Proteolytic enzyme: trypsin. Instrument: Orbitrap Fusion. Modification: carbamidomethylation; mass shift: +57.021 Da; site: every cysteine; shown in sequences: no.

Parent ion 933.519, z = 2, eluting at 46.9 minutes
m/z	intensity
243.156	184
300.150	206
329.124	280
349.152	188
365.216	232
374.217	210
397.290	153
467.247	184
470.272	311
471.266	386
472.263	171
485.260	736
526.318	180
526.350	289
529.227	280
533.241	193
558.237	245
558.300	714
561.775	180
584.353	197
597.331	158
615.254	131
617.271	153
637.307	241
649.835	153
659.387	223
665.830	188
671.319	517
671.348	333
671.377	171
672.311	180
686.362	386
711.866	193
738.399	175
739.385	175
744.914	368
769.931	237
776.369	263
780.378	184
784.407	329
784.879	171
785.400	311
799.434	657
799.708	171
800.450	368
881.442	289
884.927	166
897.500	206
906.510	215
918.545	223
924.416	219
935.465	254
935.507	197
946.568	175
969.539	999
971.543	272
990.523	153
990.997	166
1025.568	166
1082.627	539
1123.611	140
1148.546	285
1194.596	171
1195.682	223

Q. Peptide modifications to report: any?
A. None to report.

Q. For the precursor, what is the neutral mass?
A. Computed: 1865.023 Da. Method: (m/z − 1.00728) × 2.

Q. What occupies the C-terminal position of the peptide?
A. R, arginine.

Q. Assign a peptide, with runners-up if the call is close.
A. {"EELIGEIIGLLQSPAQR": 0.99}

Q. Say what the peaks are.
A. {"y3": 374.217, "b4-H2O": 467.247, "y4": 471.266, "b4": 485.260, "y5": 558.300, "b6": 671.319, "y6": 686.362, "b7": 784.407, "y7": 799.434, "b8": 897.500, "y9": 969.539, "y10": 1082.627}

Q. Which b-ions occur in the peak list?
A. b4, b6, b7 and b8.

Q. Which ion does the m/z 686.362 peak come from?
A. m/z 686.362 is identified as y6, representing the last 6 residues (QSPAQR), charge 1+.

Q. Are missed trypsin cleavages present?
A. None present.

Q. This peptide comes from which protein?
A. Large ribosomal subunit protein uL10 (rplJ, A0A1G5K907, Flavobacterium anhuiense), residues 133 to 149.